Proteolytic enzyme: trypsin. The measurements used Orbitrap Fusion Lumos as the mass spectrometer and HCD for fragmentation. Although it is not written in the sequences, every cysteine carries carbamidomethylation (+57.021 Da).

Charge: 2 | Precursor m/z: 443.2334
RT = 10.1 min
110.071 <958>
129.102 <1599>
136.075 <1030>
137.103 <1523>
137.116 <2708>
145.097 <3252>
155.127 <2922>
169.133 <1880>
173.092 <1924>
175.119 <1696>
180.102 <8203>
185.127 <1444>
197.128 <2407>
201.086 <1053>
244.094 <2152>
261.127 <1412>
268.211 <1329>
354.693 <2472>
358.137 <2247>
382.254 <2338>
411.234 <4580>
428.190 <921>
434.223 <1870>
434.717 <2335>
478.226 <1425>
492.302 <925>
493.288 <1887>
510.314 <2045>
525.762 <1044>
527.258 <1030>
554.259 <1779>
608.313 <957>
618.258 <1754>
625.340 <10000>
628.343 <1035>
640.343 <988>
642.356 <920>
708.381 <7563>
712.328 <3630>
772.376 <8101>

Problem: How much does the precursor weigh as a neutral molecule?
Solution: (m/z − 1.00728) × 2 = 884.452 Da.

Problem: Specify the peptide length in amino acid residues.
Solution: It has 7 residues.

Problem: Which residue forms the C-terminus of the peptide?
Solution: The residue is lysine (K).

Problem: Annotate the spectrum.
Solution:
137.116,y1-18
155.127,y1
197.128,b2-64
261.127,b2
268.211,y2
358.137,int(DQN)
382.254,y3
411.234,p-64^2
434.223,p-18^2
434.717,p-17^2
492.302,y4-18
493.288,y4-17
510.314,y4
554.259,b5-64
608.313,y5-17
618.258,b5
625.340,y5
708.381,y6-64
772.376,y6

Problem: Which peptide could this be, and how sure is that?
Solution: LM[+15.9949]DQNLK[+8.0142], almost certain, 99%

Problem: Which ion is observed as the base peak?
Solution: Ion: y5. m/z: 625.340. Corresponds to the last 5 residues (DQNLK), charge 1+.